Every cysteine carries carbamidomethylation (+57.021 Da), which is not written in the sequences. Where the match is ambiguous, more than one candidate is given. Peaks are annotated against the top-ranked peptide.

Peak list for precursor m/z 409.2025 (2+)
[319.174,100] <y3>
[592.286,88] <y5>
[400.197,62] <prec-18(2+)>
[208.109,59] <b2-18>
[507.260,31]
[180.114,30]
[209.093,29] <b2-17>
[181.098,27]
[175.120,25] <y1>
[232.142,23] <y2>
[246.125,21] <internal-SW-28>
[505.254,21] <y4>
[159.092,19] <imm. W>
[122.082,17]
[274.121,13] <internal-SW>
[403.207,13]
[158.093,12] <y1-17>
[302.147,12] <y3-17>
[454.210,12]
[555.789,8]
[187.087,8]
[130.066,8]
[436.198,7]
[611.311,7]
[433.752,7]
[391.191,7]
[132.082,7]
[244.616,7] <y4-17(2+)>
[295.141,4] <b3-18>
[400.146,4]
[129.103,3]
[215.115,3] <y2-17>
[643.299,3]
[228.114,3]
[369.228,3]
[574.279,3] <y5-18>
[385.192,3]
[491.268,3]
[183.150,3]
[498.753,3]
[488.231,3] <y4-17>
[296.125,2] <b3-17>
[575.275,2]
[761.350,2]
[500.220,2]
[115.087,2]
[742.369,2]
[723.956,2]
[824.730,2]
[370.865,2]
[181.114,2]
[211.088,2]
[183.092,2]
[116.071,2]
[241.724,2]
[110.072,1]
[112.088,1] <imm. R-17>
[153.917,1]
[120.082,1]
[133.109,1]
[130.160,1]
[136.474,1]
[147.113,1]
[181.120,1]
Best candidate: QPSWSGR
Confidence: high
Formula: C35H52N12O11 | Organism: Homo sapiens | Precursor neutral mass: 816.390 Da | Residues the ladder does not order: Q1-P2

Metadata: The material is from Homo sapiens. Fragmentation mode: HCD.